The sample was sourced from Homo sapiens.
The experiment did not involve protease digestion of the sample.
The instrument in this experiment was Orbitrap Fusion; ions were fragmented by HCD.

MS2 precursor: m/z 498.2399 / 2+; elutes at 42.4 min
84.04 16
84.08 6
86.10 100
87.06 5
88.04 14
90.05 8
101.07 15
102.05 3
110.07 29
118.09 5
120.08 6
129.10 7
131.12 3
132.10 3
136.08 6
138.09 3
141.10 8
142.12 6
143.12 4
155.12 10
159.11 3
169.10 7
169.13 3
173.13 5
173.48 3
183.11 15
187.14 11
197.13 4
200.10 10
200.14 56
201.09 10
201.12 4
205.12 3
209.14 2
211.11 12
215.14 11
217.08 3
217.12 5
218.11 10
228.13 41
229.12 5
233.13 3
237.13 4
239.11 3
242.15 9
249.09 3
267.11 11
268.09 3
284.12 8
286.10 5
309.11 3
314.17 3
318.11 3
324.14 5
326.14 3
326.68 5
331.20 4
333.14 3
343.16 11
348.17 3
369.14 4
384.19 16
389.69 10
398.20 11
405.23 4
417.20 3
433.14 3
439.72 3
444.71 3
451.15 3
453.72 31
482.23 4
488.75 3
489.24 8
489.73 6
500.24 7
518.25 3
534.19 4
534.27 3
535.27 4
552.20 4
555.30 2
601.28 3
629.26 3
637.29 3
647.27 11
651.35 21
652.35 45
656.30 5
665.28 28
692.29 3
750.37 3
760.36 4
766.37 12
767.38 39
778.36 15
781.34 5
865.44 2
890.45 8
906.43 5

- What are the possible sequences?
  ITDSTM(ox)LQA 0.99

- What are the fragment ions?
  Imm-L/I = 86.10; b6 = 665.28; Imm-Q-17 = 84.04; Imm-Q = 101.07; b7 = 778.36; Imm-D = 88.04; b2 = 215.14; b6-18 = 647.27; a2 = 187.14; y2-18 = 200.10; y2-17 = 201.09; y2 = 218.11; y1 = 90.05; b5-18 = 500.24; parent-17^2 = 489.73; b8 = 906.43; y7 = 781.34; b7-18 = 760.36; b2-18 = 197.13; y3 = 331.20; internal DSTM(ox) = 451.15; b6-64 = 601.28; b5 = 518.25; y3-17 = 314.17; a6 = 637.29; b4 = 417.20
Apparently also in the isolation window: NLDPAVHEV [z=2] - y1 = 118.09; b2 = 228.13; b3 = 343.16; y3 = 384.19; y6 = 651.35; y7 = 766.37